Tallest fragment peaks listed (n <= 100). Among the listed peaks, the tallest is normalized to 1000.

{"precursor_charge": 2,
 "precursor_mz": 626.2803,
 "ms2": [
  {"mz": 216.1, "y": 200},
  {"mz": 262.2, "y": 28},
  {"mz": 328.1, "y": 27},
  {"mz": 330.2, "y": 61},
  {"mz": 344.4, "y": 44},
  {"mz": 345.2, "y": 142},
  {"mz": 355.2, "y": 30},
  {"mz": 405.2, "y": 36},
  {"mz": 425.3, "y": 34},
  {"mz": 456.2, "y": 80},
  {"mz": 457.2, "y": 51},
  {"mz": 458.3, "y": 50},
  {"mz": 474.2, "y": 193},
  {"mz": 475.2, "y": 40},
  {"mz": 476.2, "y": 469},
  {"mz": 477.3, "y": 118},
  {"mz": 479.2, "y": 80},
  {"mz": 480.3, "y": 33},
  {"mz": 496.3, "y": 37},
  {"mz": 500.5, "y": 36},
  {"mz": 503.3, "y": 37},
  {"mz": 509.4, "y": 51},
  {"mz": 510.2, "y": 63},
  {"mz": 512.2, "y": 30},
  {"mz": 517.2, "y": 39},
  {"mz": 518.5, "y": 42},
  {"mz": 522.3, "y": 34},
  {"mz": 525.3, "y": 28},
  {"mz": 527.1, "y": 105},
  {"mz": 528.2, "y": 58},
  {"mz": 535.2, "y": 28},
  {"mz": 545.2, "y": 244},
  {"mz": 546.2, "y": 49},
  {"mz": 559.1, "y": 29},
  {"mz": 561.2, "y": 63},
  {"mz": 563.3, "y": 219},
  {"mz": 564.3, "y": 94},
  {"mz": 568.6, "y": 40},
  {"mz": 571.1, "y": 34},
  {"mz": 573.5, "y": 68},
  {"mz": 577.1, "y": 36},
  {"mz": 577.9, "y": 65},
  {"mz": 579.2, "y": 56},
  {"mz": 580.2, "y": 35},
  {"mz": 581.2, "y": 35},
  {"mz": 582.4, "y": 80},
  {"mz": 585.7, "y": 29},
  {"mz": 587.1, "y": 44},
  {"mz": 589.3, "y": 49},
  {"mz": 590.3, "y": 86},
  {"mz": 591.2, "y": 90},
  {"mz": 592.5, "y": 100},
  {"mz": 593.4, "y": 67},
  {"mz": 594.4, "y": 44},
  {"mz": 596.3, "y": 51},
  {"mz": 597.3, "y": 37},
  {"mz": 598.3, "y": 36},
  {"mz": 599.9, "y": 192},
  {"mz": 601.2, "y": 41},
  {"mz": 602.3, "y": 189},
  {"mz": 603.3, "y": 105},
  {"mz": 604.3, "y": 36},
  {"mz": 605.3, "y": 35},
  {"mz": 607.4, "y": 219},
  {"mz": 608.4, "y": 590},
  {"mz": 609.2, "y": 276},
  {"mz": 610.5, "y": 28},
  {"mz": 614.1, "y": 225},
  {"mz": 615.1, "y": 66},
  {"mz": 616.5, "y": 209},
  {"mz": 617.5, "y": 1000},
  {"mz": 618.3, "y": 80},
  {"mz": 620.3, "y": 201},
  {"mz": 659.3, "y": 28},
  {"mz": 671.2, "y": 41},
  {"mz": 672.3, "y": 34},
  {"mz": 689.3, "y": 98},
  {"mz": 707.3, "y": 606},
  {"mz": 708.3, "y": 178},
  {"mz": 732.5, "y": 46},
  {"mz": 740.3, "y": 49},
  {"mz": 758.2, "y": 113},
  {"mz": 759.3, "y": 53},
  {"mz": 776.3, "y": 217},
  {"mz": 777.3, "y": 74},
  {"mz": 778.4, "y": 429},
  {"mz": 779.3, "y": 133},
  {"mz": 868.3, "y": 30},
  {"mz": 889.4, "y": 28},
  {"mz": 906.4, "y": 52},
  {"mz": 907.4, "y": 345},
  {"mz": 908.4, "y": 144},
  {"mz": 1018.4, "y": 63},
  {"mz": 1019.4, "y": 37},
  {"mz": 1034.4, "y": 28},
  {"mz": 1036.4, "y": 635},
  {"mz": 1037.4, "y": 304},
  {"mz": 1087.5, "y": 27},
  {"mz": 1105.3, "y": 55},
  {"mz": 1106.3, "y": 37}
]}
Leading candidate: SQEEASGSPTMK
Confidence in the match: 99%
Theoretical neutral mass: 1250.5449 Da
Precursor mass error: +0.9 ppm
Share of listed intensity explained: 59%
Species: Magallana gigas
Observed mass: 1250.546 Da
Labelled peaks: y4 476.2, y5 563.3, y6 620.3, y7 707.3, y8 778.4, y9 907.4, y10 1036.4, b2 216.1, b4 474.2, b5 545.2, b7 689.3, b8 776.3, y6-H2O 602.3, y9-H2O 889.4, b3-NH3 328.1, b4-H2O 456.2, b5-H2O 527.1, b7-H2O 671.2, b8-H2O 758.2, b11-H2O 1087.5, a5 517.2, b3 or y7-H2O^2+ 345.2, p-H2O^2+ 617.5, b4 isotope 475.2, y4 isotope 477.3, y5 isotope 564.3, y7 isotope 708.3, b8 isotope 777.3, y8 isotope 779.3, y9 isotope 908.4, y10 isotope 1037.4

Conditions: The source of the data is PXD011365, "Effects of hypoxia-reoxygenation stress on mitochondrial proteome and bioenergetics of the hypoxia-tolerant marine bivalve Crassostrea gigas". The sample was obtained from Magallana gigas. Recorded for this sample: material: gill mitochondria; extract: phosphoprotein-enriched mitochondrial proteins. Protease: trypsin. The fragment scans are low resolution (about ±0.5 m/z).